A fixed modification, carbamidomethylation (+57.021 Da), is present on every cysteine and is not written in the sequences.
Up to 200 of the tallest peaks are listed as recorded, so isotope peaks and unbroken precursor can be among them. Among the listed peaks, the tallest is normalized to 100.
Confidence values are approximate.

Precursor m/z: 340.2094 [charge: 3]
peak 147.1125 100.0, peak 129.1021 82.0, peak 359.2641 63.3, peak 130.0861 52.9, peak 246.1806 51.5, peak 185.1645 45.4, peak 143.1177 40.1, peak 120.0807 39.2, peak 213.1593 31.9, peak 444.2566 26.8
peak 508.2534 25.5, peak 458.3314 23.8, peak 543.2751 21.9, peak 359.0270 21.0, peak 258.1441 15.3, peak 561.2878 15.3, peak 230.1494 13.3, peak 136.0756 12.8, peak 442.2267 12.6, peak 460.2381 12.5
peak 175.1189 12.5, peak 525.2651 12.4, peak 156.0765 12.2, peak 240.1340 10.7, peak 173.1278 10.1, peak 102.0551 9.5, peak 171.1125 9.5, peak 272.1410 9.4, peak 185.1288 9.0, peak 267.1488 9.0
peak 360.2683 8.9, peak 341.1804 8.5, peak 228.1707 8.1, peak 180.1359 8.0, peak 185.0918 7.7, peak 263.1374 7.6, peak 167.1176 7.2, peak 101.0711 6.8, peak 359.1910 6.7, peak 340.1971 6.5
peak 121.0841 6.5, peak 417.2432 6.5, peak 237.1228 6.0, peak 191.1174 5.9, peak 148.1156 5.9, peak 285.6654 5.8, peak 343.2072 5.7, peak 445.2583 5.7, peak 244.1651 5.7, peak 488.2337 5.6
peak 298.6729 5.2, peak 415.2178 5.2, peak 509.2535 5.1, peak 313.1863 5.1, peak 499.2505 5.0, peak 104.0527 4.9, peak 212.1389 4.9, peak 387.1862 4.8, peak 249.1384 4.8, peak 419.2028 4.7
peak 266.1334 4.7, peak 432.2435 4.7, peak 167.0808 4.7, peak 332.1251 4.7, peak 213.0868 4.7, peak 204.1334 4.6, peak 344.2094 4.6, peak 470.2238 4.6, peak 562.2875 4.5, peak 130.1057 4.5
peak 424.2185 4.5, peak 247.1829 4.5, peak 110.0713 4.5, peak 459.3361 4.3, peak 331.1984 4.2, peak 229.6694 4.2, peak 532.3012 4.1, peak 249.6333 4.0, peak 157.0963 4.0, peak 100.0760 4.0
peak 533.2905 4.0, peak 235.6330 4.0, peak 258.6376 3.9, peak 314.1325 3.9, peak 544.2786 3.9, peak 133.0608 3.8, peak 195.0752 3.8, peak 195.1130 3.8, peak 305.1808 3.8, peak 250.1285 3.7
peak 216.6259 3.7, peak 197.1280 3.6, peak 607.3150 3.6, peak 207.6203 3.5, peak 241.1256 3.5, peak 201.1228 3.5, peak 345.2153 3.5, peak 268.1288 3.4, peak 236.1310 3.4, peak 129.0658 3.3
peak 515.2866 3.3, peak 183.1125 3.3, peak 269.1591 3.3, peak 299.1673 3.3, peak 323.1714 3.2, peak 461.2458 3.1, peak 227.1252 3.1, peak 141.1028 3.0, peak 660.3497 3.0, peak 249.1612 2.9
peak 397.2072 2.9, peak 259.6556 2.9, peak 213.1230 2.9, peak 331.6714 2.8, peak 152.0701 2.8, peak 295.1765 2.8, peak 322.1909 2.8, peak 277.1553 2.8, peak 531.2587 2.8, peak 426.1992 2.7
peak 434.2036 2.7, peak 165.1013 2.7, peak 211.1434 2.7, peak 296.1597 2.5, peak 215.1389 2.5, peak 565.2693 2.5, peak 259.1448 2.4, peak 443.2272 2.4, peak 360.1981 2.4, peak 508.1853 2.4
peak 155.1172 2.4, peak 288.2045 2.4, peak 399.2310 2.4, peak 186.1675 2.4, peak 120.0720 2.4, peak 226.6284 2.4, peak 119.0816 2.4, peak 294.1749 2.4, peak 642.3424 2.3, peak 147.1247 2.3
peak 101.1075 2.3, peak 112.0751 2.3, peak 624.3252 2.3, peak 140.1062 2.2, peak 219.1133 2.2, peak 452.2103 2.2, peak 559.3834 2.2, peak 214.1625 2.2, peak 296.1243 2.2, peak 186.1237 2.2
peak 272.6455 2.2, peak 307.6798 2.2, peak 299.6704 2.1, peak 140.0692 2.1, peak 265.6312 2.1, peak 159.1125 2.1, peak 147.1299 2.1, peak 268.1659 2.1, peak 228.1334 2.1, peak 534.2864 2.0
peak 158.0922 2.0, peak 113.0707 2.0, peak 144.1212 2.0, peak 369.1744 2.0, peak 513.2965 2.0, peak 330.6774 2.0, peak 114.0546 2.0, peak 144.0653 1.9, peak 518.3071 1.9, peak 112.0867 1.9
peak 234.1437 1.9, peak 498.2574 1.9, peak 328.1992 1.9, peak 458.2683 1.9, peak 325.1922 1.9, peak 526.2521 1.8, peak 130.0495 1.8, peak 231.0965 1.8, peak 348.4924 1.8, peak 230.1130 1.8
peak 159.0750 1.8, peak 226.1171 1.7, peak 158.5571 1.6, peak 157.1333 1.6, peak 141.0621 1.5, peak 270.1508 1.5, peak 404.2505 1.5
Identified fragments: imm. K 101.1075, imm. E 102.0551, y1-H2O 129.1021, y1-NH3 130.0861, y1-H2O M+1 130.1057, y1 147.1125, y1 M+1 148.1156, y3++ 180.1359, b2-H2O 212.1389, b2-NH3 213.1230, y2-H2O 228.1707, y4++ 229.6694, b2 230.1494, y2 246.1806, y2 M+1 247.1829, b5-H2O++ 272.1410, b5-H2O++ M+1 272.6455, b6++ 330.6774, a3 331.1984, b3 359.1910, y3 359.2641, b3 M+1 360.1981, y3 M+1 360.2683, a4 432.2435, b4-H2O 442.2267, b4-H2O M+1 443.2272, y4 458.3314, y4 M+1 459.3361, b4 460.2381, b4 M+1 461.2458, a5 533.2905, b5-H2O 543.2751, b5-H2O M+1 544.2786, y5 559.3834, b5 561.2878, b5 M+1 562.2875, b6-H2O 642.3424, b6 660.3497
Call: TKETTVLVK
P(correct): 0.99
Molecular formula: C45H83N11O15; Theoretical neutral mass: 1017.6070 Da; Mass error: -0.6 ppm; Share of listed intensity explained: 42%; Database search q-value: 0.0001; Observed mass: 1017.606 Da; Stretches of unproven order: T1-K2

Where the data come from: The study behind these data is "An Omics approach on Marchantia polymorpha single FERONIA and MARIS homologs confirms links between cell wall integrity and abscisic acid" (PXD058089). Sample organism: Marchantia polymorpha. The sample: run type: fraction series; material: thallus with rhizoids; pooled conditions: Tak-1, Tak-2, Mpfer-1, Mpmri-1; extract: strong cation exchange fractionation; fraction: SCX fraction 7. Proteins were subjected to digestion with trypsin. Instrument = Q Exactive Plus; fragmentation = HCD.